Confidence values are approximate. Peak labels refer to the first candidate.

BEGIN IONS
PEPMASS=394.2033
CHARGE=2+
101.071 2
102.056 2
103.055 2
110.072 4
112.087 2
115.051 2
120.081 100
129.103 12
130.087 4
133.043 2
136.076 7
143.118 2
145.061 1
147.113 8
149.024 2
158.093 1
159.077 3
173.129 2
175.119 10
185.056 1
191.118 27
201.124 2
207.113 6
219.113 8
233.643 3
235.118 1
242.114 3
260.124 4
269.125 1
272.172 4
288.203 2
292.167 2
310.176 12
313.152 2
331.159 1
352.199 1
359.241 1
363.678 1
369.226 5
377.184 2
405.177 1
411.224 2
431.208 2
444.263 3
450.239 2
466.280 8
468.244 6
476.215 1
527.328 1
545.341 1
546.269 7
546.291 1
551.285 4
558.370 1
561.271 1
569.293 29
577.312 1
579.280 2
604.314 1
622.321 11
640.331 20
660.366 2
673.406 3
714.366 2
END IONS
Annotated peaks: 147.11 = y1 +K, 310.18 = y2 +Y, 411.22 = y3 +T, 468.24 = y4 +G, 569.29 = y5 +T, 640.33 = y6 +A, 219.11 = b2 +FA, 377.18 = b4 +TG, 129.10 = y1-H2O, 130.09 = y1-NH3, 450.24 = y4-H2O, 551.29 = y5-H2O, 622.32 = y6-H2O, 191.12 = a2, 292.17 = a3, 159.08 = TG internal, 242.11 = TGT-H2O internal, 260.12 = TGT internal, 331.16 = ATGT internal, 120.08 = Imm-F, 136.08 = Imm-Y
Potential peptides:
  FATGTYK | confident
Formula: C37H54N8O11
Calculated monoisotopic mass: 786.3912 Da
Mass error: +1.1 ppm
Intensity explained: 72%
Cleavages seen: 6 of 6
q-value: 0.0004
Observed mass: 786.392 Da
Stretches of unproven order: none

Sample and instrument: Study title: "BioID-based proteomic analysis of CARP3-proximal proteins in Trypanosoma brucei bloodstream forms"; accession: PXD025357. Material from Trypanosoma brucei was analysed. Experimental condition: material: cells; time: bloodstream form. Protein cleavage by trypsin. The instrument in this experiment was Q Exactive. Fragments with a clear isotope pattern were recalculated as singly charged ions.